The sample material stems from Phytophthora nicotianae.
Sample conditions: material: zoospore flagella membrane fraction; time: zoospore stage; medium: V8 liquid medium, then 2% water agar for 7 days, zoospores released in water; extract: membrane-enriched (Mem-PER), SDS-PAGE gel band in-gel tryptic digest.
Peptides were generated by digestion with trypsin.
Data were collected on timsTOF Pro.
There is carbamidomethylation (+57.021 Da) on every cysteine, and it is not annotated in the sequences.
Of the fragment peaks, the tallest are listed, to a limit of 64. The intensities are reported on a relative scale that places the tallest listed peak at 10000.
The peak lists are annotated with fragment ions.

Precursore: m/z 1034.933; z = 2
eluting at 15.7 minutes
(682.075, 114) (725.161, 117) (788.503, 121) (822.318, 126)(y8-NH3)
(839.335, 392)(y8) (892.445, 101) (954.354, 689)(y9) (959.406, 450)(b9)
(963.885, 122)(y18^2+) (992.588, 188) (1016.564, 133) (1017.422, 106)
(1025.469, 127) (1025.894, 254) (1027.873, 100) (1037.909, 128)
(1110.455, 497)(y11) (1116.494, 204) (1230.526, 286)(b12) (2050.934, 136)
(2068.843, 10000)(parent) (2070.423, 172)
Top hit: AASQDEEDIGVDPNGDGNHE
How sure: weak